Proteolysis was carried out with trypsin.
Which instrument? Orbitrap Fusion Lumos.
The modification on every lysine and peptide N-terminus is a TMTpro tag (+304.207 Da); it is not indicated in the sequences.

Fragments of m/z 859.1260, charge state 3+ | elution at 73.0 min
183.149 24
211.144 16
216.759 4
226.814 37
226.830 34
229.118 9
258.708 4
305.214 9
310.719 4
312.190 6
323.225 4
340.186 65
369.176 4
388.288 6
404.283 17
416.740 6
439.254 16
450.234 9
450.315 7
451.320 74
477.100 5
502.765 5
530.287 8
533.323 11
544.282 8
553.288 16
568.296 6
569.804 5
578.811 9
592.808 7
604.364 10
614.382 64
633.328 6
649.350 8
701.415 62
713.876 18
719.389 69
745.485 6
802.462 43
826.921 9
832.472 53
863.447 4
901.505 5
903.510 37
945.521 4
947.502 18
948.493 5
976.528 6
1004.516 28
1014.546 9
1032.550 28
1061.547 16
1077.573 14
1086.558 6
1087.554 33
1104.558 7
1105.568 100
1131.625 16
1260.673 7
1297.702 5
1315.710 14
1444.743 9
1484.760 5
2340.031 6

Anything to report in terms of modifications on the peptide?
Yes. What should be reported: deamidation on N6.

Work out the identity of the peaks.
int PI-CO 183.149
int PI 211.144
int DL 229.118
intact tag 305.214
int TPI 312.190
int PIE 340.186
b1 404.283
int PIEV 439.254
y1 451.320
b2 533.323
int PIEVE 568.296
b3 604.364
y2 614.382
y3 701.415
b4 719.389
y4 802.462
b5 832.472
y13-H2O++ 863.447
y5 903.510
b6 947.502
a7 976.528
b7 1004.516
y6-H2O 1014.546
y6 1032.550
a8 1077.573
y17++ 1086.558
b8-H2O 1087.554
b8 1105.568
y7 1131.625
y8 1260.673
b10-H2O 1297.702
b10 1315.710
b11 1444.743

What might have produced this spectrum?
VEADLN[Deamidated]GTPIEVETTSYK
Match confidence: firm

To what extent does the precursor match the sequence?
0.0 ppm, based on a calculated m/z of 859.1260.

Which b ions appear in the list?
b1, b2, b3, b4, b5, b6, b7, b8, b10 and b11.

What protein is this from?
Major outer membrane protein (Bd0427, Q6MQN4), residues 216 to 233.

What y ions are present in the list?
y1, y2, y3, y4, y5, y6, y7, y8 and y17.